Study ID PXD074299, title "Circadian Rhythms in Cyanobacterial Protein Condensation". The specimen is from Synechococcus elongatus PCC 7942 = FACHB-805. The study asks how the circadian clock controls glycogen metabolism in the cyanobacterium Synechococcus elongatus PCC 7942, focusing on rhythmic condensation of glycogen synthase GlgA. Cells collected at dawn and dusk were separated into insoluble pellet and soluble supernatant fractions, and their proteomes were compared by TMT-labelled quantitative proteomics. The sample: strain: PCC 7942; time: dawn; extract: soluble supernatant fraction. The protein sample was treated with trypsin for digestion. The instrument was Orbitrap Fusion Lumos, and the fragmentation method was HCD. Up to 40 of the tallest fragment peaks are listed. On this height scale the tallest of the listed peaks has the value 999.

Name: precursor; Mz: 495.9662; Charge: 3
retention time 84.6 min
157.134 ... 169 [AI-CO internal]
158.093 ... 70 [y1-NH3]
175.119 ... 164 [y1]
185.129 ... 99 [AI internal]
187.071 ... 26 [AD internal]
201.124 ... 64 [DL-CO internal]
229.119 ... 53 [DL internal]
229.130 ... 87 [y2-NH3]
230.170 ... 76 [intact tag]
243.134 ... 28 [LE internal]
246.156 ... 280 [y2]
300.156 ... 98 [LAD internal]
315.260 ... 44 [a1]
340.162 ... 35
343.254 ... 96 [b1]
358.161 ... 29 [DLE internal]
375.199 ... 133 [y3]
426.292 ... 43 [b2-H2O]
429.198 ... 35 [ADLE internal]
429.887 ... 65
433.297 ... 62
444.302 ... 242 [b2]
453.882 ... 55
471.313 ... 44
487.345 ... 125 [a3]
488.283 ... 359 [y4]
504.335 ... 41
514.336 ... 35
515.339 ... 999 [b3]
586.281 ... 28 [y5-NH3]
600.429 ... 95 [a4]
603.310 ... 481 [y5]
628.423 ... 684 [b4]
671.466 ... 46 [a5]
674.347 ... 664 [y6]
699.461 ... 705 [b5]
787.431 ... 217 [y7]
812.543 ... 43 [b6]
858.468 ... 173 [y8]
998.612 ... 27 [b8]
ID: [TMT6plex]-LTAIALADLEAR (confidence 0.99)
Mods: a TMT 6/10/11-plex tag on the N-terminus
Calculated mass: 1484.8765 Da
Precursor error: +0.2 ppm
Share of listed intensity explained: 95%
Backbone bonds with an ion: 11 of 11
Protein match: DUF3086 domain-containing protein (Synpcc7942_0380, Q31RA7)
Protein positions: 67-78
Taxon: Synechococcus elongatus
Order not fixed by the main ion series: none